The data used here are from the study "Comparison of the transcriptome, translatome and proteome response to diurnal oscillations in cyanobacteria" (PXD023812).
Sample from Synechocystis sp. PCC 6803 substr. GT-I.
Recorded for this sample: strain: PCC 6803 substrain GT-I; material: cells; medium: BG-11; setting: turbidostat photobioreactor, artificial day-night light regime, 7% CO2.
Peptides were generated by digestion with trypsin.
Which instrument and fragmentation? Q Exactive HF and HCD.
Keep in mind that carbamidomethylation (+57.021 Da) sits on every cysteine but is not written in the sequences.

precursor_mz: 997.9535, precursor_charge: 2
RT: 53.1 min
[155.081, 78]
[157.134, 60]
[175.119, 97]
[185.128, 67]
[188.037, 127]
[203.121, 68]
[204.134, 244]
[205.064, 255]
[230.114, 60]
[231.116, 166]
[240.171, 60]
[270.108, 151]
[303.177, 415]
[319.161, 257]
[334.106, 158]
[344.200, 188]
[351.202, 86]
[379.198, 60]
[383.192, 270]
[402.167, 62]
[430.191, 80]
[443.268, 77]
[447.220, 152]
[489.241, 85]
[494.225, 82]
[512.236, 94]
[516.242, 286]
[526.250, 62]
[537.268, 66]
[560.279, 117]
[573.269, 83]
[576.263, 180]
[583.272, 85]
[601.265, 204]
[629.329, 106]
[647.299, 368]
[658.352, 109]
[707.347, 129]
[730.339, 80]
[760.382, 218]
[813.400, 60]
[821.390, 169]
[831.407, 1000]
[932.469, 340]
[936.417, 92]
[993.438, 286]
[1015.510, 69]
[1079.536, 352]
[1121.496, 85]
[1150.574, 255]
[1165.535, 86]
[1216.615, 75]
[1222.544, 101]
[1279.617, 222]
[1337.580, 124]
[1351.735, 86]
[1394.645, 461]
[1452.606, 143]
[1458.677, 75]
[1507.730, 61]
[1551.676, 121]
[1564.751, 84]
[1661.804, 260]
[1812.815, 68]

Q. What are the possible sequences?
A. GM(ox)EPGIDEAFTALAEQN(deam)GK
Estimated confidence: very high, 99%

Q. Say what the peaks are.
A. PG internal at 155.081 | AL-28 internal at 157.134 | AL internal at 185.128 | y2 at 204.134 | b2 at 205.064 | b3-64 at 270.108 | y3 at 319.161 | b3 at 334.106 | PGID internal at 383.192 | y4-17 at 430.191 | y4 at 447.220 | PGIDE internal at 512.236 | b6-64 at 537.268 | a6 at 573.269 | y5 at 576.263 | PGIDEA internal at 583.272 | b6 at 601.265 | y6 at 647.299 | y7 at 760.382 | y9 at 932.469 | y10 at 1079.536 | y11 at 1150.574 | y12 at 1279.617 | y13 at 1394.645 | y14 at 1507.730 | y15 at 1564.751 | y16 at 1661.804